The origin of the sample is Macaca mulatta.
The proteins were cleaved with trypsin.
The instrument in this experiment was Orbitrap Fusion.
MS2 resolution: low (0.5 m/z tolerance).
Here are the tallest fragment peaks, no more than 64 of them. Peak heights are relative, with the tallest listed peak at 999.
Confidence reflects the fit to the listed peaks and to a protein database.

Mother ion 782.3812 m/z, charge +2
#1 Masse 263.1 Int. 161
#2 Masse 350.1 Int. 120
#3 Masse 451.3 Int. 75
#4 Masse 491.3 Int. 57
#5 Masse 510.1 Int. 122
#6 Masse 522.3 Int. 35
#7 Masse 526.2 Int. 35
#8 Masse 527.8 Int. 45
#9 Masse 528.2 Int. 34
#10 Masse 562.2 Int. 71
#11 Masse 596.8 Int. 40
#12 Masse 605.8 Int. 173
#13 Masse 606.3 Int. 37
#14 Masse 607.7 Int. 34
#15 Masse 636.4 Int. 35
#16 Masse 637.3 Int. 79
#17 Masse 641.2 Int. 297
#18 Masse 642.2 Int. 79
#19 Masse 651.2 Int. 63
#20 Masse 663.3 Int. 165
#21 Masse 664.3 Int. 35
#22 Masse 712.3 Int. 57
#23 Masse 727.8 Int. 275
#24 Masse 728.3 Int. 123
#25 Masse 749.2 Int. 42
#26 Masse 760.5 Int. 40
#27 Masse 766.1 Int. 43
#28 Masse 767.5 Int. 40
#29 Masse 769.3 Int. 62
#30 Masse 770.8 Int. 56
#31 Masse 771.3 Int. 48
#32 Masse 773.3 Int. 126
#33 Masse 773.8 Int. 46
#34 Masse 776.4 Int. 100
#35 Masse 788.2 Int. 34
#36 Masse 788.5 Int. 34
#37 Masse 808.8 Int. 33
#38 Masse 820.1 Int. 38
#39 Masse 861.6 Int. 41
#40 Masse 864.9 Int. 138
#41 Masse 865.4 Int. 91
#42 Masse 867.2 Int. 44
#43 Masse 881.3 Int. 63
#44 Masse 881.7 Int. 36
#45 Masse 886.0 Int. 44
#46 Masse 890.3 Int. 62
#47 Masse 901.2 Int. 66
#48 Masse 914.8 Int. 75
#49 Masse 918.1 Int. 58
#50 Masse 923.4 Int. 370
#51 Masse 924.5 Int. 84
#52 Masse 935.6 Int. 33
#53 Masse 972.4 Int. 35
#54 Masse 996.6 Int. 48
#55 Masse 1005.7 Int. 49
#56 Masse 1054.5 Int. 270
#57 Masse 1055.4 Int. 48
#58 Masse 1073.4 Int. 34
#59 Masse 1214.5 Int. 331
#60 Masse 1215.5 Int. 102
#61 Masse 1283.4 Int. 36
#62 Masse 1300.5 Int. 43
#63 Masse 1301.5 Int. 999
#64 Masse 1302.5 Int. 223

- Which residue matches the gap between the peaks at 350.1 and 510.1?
  It works out to 160.0, which fits cysteine (C) with carbamidomethylation (residue mass 160.0).

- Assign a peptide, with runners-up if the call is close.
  {"(tmtpro)-GETALFMC(cam)SPF": "high, 99%"}

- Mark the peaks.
  263.1 y2, 350.1 y3, 510.1 y4, 641.2 y5, 788.2 y6, 901.2 y7, 972.4 y8, 1073.4 y9, 491.3 b2, 663.3 b4, 776.4 b5, 923.4 b6, 1054.5 b7, 1214.5 b8, 1301.5 b9, 773.3 precursor-H2O 2+, 642.2 y5 M+1, 664.3 b4 M+1, 924.5 b6 M+1, 1215.5 b8 M+1, 1302.5 b9 M+1

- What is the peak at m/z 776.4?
  Assignment for m/z 776.4: b5, i.e. the first 5 residues (GETAL), charge 1+.

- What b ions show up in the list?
  b2, b4, b5, b6, b7, b8 and b9.